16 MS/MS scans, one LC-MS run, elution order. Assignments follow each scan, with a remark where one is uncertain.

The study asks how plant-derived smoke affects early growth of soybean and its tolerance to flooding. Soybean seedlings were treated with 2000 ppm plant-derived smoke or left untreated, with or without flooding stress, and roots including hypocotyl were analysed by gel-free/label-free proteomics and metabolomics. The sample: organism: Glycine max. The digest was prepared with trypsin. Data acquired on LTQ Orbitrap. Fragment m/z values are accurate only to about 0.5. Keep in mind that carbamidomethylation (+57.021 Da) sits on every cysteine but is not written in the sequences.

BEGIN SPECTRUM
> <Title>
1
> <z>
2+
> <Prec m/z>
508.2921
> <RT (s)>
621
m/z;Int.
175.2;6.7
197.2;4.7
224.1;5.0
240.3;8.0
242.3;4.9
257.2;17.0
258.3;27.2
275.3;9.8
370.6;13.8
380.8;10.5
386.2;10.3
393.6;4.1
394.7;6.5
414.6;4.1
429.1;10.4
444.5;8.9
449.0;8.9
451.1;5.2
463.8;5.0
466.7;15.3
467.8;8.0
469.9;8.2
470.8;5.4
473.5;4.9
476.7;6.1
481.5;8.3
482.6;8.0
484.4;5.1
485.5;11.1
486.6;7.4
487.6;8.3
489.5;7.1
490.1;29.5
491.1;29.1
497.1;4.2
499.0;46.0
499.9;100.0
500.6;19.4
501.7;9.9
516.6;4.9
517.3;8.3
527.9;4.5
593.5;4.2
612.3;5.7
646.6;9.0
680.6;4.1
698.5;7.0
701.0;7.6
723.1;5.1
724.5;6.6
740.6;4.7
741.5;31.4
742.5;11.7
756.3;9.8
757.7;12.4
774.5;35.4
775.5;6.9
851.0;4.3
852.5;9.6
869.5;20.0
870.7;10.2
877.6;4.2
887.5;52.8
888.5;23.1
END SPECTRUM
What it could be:
* KLQEIEQK (confidence 0.95)
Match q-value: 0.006
Ion assignments: [(242.3, "b2"), (257.2, "y2-H2O"), (258.3, "y2-NH3"), (275.3, "y2"), (386.2, "y3-H2O"), (444.5, "y7 2+"), (499.0, "p-H2O 2+"), (517.3, "y4"), (612.3, "b5"), (724.5, "b6-NH3"), (741.5, "b6"), (742.5, "b6 13C"), (774.5, "y6"), (775.5, "y6 13C"), (852.5, "b7-NH3"), (869.5, "b7"), (887.5, "y7"), (888.5, "y7 13C")]

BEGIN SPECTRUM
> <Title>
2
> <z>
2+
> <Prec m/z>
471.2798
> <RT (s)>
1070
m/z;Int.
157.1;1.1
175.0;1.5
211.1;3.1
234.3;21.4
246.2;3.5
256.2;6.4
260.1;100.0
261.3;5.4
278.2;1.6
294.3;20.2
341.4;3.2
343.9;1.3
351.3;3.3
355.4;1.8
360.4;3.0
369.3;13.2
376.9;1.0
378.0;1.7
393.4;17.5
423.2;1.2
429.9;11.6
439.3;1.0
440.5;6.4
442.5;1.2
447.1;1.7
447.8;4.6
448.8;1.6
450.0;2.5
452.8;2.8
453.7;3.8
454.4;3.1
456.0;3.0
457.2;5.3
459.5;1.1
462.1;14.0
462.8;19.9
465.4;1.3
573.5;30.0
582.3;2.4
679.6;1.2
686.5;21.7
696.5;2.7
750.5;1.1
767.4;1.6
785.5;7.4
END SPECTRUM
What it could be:
* GVVIVNNAR (confidence 0.99)
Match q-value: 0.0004
Ion assignments: [(246.2, "y2"), (256.2, "b3"), (341.4, "a4"), (351.3, "b4-H2O"), (360.4, "y3"), (369.3, "b4"), (393.4, "y7 2+"), (440.5, "a5"), (457.2, "y4-NH3"), (462.1, "p-H2O 2+"), (573.5, "y5"), (582.3, "b6"), (686.5, "y6"), (696.5, "b7"), (785.5, "y7")]

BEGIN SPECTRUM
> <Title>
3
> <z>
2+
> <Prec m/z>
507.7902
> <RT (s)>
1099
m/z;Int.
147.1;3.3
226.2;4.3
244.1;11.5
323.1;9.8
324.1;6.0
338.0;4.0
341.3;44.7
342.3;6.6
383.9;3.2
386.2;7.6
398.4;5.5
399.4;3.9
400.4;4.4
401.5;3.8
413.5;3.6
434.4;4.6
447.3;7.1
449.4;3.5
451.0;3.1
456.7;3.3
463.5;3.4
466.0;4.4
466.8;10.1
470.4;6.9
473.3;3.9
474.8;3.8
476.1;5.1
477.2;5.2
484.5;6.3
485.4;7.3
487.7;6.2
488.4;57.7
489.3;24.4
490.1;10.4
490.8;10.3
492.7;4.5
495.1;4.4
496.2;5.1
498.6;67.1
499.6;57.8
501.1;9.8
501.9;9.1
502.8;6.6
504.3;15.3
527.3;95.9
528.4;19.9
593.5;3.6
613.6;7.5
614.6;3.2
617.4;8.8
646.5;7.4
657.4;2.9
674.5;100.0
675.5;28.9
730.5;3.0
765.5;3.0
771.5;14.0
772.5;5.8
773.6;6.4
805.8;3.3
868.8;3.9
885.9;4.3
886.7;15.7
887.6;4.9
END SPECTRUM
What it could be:
* RLQEFPPK (confidence 0.99)
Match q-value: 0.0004
Ion assignments: [(147.1, "y1"), (226.2, "y2-H2O"), (244.1, "y2"), (341.3, "y3"), (398.4, "b3"), (488.4, "y4"), (489.3, "y4 13C"), (498.6, "p-H2O 2+"), (527.3, "b4"), (528.4, "b4 13C"), (617.4, "y5"), (657.4, "b5-NH3"), (674.5, "b5"), (675.5, "b5 13C"), (771.5, "b6"), (772.5, "b6 13C")]

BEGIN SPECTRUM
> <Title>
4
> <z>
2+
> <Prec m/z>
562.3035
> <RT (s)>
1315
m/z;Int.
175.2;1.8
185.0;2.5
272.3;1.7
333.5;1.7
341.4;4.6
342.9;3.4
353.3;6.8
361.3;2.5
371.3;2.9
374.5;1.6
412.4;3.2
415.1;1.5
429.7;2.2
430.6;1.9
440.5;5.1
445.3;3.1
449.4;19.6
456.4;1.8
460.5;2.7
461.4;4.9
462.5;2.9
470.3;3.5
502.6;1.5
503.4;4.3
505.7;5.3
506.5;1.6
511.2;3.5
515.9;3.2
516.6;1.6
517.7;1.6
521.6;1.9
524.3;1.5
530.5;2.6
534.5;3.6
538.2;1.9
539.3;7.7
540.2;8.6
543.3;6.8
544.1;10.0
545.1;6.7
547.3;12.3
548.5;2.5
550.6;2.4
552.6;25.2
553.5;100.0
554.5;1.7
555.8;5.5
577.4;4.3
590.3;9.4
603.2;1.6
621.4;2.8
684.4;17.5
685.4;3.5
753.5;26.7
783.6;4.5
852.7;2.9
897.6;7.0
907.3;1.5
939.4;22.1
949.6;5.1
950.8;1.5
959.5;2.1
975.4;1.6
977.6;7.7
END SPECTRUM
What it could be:
* LASVYSEVQK (confidence 0.99)
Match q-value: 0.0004
Ion assignments: [(353.3, "b4-H2O"), (371.3, "b4"), (470.3, "y8 2+"), (503.4, "y4"), (553.5, "p-H2O 2+"), (590.3, "y5"), (621.4, "b6"), (753.5, "y6"), (939.4, "y8"), (949.6, "a9"), (959.5, "b9-H2O"), (977.6, "b9")]

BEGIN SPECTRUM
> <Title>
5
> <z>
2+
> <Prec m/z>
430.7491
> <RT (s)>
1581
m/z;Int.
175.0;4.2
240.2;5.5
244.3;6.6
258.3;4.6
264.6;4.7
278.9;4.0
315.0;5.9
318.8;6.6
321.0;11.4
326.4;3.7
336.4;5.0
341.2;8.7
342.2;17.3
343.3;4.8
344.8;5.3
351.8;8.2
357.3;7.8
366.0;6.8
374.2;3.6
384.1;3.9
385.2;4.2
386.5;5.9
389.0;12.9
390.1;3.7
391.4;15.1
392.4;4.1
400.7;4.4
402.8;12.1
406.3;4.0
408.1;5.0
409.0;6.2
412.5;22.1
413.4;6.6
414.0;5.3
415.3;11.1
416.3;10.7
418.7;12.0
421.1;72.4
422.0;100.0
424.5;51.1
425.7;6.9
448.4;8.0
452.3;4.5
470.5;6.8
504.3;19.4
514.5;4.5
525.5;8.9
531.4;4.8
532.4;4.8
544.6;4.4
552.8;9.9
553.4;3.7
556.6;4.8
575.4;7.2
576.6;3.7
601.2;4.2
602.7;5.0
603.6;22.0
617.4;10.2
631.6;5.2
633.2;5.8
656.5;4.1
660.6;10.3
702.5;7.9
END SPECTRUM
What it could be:
* GTVVLM[Oxidation]PK (confidence 0.99)
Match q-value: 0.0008
Ion assignments: [(240.2, "b3-H2O"), (244.3, "y2"), (258.3, "b3"), (351.8, "y6 2+"), (357.3, "b4"), (391.4, "y3"), (392.4, "y3 13C"), (422.0, "p-H2O 2+"), (452.3, "b5-H2O"), (504.3, "y4"), (603.6, "y5"), (617.4, "b6"), (702.5, "y6")]

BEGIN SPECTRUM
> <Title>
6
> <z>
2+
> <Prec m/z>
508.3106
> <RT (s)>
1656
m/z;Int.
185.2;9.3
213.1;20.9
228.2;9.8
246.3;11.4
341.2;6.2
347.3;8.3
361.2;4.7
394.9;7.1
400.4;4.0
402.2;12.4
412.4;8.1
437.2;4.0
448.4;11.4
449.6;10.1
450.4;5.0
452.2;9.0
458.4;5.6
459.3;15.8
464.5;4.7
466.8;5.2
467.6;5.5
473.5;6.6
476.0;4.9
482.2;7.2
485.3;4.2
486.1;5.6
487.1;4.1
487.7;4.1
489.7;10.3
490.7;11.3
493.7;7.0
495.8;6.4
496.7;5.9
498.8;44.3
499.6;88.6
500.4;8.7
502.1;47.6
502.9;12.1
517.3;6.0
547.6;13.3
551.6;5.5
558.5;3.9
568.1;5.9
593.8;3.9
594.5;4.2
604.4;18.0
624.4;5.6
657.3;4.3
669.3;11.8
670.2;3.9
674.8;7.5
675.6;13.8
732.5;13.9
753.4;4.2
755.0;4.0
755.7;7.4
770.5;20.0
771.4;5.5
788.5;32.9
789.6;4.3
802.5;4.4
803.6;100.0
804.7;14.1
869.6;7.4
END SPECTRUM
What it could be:
* VLAQSGLSLK (confidence 0.99)
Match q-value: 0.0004
Ion assignments: [(185.2, "a2"), (213.1, "b2"), (347.3, "y3"), (412.4, "b4"), (499.6, "p-H2O 2+"), (517.3, "y5"), (604.4, "y6"), (669.3, "b7"), (670.2, "b7 13C"), (732.5, "y7"), (803.6, "y8"), (804.7, "y8 13C"), (869.6, "b9")]

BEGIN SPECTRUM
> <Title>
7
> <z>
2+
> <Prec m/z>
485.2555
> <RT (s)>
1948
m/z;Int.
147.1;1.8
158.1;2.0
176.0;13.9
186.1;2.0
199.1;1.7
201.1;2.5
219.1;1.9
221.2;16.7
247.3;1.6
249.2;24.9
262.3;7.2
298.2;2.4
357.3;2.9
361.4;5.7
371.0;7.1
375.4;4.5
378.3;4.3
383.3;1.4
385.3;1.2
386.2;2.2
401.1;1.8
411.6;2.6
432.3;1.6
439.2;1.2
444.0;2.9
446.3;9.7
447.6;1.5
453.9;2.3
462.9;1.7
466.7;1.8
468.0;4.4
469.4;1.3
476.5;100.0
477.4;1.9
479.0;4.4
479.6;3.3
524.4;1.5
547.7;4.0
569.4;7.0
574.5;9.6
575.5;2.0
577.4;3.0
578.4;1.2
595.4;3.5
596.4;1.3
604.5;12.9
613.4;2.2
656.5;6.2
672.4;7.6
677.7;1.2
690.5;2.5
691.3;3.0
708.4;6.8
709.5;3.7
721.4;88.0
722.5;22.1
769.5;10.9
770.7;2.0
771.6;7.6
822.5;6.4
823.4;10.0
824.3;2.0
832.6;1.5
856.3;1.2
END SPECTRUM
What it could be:
* FTFQAIDK (confidence 0.99)
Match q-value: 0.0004
Ion assignments: [(221.2, "a2"), (249.2, "b2"), (262.3, "y2"), (357.3, "y3-H2O"), (361.4, "y6 2+"), (375.4, "y3"), (378.3, "b3-H2O"), (446.3, "y4"), (476.5, "p-H2O 2+"), (574.5, "y5"), (575.5, "y5 13C"), (577.4, "b5-H2O"), (578.4, "b5-H2O 13C"), (595.4, "b5"), (596.4, "b5 13C"), (690.5, "b6-H2O"), (691.3, "b6-NH3"), (708.4, "b6"), (709.5, "b6 13C"), (721.4, "y6"), (722.5, "y6 13C"), (822.5, "y7"), (823.4, "b7"), (824.3, "b7 13C")]

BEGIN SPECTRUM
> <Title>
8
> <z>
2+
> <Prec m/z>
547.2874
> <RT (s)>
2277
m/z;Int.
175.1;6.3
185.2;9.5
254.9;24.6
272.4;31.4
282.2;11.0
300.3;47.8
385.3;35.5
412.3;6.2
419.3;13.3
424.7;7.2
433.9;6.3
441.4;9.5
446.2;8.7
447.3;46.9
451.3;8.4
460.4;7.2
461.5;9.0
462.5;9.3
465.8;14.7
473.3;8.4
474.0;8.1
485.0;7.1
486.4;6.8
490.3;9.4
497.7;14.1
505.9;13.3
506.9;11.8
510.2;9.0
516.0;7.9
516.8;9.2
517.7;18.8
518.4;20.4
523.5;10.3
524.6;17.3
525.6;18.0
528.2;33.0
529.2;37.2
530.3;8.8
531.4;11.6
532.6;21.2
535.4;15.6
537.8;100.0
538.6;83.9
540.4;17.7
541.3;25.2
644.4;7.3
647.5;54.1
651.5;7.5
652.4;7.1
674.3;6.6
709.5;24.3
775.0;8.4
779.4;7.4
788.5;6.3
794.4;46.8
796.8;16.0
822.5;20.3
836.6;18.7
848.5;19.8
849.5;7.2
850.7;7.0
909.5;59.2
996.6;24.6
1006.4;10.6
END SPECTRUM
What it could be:
* PSDFVYLPR (confidence 0.90)
Ion assignments: [(175.1, "y1"), (185.2, "b2"), (272.4, "y2"), (282.2, "b3-H2O"), (300.3, "b3"), (385.3, "y3"), (419.3, "a4"), (447.3, "b4"), (518.4, "a5"), (531.4, "y4-NH3"), (537.8, "p-H2O 2+"), (647.5, "y5"), (709.5, "b6"), (794.4, "y6"), (822.5, "b7"), (909.5, "y7"), (996.6, "y8")]

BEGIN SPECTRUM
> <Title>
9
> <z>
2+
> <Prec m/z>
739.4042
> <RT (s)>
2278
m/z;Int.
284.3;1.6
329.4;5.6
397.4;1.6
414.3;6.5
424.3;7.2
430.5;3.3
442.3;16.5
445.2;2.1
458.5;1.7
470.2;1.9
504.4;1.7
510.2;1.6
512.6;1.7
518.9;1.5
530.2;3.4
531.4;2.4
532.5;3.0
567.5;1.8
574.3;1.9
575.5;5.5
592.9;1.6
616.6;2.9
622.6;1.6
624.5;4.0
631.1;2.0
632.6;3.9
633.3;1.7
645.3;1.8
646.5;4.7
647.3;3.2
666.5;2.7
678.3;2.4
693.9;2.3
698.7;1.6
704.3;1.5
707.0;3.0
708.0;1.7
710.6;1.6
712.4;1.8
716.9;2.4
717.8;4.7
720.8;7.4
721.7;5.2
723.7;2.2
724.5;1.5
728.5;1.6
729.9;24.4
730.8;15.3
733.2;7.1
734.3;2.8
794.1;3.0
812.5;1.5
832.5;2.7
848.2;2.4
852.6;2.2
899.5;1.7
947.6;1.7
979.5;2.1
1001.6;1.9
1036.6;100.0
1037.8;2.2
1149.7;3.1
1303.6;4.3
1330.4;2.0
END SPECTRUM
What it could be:
* LSGAIPSSVSQIYR (confidence 0.99)
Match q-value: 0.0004
Ion assignments: [(329.4, "b4"), (414.3, "a5"), (424.3, "b5-H2O"), (442.3, "b5"), (575.5, "y10 2+"), (666.5, "y5"), (729.9, "p-H2O 2+"), (812.5, "b9"), (852.6, "y7"), (1036.6, "y9"), (1037.8, "y9 13C"), (1149.7, "y10"), (1303.6, "b13")]

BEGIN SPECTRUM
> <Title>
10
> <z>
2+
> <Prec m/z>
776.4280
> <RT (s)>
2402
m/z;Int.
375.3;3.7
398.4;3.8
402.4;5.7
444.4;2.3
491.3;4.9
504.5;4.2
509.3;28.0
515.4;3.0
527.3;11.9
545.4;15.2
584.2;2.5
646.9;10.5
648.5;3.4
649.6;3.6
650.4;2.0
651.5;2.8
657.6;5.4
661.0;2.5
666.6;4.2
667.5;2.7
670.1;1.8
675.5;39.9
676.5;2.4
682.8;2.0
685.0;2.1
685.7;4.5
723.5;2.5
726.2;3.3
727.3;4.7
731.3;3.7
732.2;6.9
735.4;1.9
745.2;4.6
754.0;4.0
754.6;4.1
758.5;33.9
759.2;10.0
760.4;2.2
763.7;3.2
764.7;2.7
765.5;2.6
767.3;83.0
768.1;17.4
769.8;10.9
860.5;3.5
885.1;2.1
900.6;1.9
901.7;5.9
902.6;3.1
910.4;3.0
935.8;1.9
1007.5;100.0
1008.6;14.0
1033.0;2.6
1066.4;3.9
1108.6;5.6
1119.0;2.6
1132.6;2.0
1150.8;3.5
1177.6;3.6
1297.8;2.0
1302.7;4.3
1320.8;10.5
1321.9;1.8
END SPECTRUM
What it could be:
* TTGPSTPPQGLLGLGR (confidence 0.99)
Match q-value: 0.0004
Ion assignments: [(402.4, "y4"), (444.4, "b5"), (504.5, "y10 2+"), (515.4, "y5"), (527.3, "b6-H2O"), (545.4, "b6"), (646.9, "y13 2+"), (675.5, "y14 2+"), (685.7, "y7"), (767.3, "p-H2O 2+"), (1007.5, "y10"), (1008.6, "y10 13C"), (1108.6, "y11"), (1132.6, "b12-H2O"), (1150.8, "b12"), (1320.8, "b14"), (1321.9, "b14 13C")]

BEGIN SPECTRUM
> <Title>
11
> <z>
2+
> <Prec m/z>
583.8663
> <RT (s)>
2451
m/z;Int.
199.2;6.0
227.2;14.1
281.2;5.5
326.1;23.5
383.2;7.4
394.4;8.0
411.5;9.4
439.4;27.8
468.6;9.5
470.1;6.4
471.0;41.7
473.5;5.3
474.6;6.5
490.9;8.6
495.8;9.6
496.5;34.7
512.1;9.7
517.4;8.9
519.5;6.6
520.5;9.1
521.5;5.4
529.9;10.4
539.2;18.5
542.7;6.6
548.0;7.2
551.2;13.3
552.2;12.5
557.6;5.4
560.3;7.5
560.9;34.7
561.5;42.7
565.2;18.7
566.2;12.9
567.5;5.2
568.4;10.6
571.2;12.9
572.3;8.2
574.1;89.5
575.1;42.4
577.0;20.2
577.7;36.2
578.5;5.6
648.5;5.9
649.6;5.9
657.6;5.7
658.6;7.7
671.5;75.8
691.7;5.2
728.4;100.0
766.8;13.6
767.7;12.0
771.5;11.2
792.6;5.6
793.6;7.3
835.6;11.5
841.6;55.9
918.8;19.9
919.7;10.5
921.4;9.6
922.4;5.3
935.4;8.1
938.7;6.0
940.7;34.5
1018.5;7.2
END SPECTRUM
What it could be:
* ILVLGPTGAIGR (confidence 0.99)
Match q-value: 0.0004
Ion assignments: [(199.2, "a2"), (227.2, "b2"), (326.1, "b3"), (411.5, "a4"), (439.4, "b4"), (468.6, "a5"), (471.0, "y10 2+"), (473.5, "y5"), (496.5, "b5"), (574.1, "y6"), (671.5, "y7"), (728.4, "y8"), (841.6, "y9"), (940.7, "y10")]

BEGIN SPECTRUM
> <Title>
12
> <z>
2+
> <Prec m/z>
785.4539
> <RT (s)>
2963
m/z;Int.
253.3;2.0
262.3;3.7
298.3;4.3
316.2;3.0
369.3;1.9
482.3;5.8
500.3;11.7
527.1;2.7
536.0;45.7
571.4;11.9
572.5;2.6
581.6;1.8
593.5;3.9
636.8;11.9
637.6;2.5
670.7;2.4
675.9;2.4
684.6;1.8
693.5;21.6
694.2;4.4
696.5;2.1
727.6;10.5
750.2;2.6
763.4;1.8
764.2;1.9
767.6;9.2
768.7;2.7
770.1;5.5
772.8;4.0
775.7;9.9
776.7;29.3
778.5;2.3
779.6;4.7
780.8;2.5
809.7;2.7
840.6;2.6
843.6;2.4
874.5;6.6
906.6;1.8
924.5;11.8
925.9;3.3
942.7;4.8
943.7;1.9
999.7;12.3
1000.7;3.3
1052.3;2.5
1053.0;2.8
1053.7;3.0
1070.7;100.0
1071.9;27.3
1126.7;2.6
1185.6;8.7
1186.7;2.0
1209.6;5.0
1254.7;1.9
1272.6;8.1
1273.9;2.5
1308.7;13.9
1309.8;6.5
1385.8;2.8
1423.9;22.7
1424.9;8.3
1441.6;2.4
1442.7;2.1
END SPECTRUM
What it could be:
* ALLSDPVFRPLVDK (confidence 0.99)
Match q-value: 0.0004
Ion assignments: [(262.3, "y2"), (298.3, "b3"), (482.3, "b5-H2O"), (500.3, "b5"), (536.0, "y9 2+"), (571.4, "y5"), (572.5, "y5 13C"), (593.5, "y10 2+"), (636.8, "y11 2+"), (693.5, "y12 2+"), (696.5, "b7"), (727.6, "y6"), (750.2, "y13 2+"), (776.7, "p-H2O 2+"), (843.6, "b8"), (874.5, "y7"), (999.7, "b9"), (1000.7, "b9 13C"), (1053.7, "y9-NH3"), (1070.7, "y9"), (1071.9, "y9 13C"), (1185.6, "y10"), (1186.7, "y10 13C"), (1209.6, "b11"), (1254.7, "y11-H2O"), (1272.6, "y11"), (1308.7, "b12"), (1309.8, "b12 13C"), (1385.8, "y12"), (1423.9, "b13"), (1424.9, "b13 13C")]

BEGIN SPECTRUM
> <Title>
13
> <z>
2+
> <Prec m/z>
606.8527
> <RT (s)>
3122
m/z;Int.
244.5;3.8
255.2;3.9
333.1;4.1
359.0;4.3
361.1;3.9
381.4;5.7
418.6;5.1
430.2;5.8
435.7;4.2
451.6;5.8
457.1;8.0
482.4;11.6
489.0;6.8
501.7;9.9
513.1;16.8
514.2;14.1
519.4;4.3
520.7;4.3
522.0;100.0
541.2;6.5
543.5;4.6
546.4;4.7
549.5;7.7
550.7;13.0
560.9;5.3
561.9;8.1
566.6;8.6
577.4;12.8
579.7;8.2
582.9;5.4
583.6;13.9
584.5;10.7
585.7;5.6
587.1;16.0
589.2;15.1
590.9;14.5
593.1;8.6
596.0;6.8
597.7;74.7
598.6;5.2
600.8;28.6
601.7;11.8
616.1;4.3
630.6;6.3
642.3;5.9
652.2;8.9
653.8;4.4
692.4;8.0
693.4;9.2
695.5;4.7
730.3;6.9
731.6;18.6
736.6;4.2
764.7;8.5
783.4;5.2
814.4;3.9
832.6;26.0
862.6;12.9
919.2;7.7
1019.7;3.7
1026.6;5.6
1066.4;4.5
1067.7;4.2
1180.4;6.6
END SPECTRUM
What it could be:
* IGPLTWDAIVK (confidence 0.50)
* IGPLTWDALVK (confidence 0.50)
Ion assignments under the best match: [(381.4, "b4"), (430.2, "y4"), (482.4, "b5"), (513.1, "y9-H2O 2+"), (522.0, "y9 2+"), (550.7, "y10 2+"), (597.7, "p-H2O 2+"), (731.6, "y6"), (783.4, "b7"), (832.6, "y7")]

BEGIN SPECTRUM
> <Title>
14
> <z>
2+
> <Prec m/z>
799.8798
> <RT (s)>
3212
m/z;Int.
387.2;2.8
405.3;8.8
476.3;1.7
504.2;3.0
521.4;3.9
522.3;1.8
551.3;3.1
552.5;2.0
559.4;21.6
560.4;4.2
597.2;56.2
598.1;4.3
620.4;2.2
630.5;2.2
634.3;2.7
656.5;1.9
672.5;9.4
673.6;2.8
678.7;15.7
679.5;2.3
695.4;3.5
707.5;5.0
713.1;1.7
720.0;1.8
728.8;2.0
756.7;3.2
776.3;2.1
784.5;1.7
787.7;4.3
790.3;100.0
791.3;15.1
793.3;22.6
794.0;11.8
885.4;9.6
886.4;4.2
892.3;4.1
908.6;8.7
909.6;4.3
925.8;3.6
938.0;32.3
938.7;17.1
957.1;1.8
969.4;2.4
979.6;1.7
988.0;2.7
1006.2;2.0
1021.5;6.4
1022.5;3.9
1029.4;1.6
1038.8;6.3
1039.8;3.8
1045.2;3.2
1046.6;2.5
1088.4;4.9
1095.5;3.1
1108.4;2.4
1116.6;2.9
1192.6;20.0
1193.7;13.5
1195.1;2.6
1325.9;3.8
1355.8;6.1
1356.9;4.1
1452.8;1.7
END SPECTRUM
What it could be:
* SWVQEYVSFYYK (confidence 0.90)
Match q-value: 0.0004
Ion assignments: [(620.4, "y4"), (707.5, "y5"), (776.3, "b6-NH3"), (793.3, "b6"), (892.3, "b7"), (969.4, "y7"), (1108.4, "b9-H2O")]

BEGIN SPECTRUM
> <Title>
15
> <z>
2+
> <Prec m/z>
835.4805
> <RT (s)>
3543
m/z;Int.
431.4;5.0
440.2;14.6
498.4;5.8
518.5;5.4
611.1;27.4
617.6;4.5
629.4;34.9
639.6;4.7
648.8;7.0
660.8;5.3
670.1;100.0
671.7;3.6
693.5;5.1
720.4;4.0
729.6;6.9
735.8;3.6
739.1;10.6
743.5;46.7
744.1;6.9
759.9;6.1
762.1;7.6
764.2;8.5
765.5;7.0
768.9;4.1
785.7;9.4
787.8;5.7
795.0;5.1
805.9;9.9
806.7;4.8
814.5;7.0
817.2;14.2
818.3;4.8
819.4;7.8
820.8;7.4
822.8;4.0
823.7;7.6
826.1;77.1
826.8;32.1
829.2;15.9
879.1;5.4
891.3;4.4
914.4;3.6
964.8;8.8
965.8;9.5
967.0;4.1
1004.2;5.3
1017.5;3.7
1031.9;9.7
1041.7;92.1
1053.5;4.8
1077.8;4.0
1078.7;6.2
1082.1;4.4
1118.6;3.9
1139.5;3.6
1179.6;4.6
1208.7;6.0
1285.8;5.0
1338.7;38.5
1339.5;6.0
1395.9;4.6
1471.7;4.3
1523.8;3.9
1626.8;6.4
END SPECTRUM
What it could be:
* ALFPTVPDLVVSGINK (confidence 0.99)
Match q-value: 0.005
Ion assignments: [(431.4, "y4"), (611.1, "b6-H2O"), (629.4, "b6"), (670.1, "y13 2+"), (743.5, "y14 2+"), (826.1, "p-H2O 2+"), (829.2, "y8"), (1041.7, "y10"), (1053.5, "b10"), (1338.7, "y13"), (1339.5, "y13 13C"), (1523.8, "b15")]

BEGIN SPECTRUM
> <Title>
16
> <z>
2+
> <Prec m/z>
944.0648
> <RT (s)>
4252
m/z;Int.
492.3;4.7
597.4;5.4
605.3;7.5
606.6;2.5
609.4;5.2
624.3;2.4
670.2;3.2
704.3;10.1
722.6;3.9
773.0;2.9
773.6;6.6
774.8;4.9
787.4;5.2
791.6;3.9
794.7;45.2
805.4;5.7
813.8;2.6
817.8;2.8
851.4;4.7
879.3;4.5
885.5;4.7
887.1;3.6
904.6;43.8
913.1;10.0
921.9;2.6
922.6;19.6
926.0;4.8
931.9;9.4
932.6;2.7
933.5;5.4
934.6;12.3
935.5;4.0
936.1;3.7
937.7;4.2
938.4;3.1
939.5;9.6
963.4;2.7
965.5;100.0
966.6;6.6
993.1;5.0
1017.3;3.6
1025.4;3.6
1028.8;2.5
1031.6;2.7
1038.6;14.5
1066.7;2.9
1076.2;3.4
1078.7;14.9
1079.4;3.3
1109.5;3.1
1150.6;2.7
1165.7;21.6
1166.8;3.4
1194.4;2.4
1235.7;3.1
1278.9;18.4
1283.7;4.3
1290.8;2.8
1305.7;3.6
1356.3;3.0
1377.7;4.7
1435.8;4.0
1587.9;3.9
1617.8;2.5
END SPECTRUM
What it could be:
* VSIPLVLSLPATVYSLSK (confidence 0.90)
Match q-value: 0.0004
Ion assignments: [(492.3, "b5-H2O"), (597.4, "y5"), (609.4, "b6"), (722.6, "b7"), (791.6, "b8-H2O"), (794.7, "y15 2+"), (904.6, "b9-H2O"), (922.6, "b9"), (934.6, "p-H2O 2+"), (965.5, "y9"), (966.6, "y9 13C"), (1078.7, "y10"), (1165.7, "y11"), (1166.8, "y11 13C"), (1278.9, "y12"), (1290.8, "b13"), (1435.8, "b14-H2O"), (1587.9, "y15")]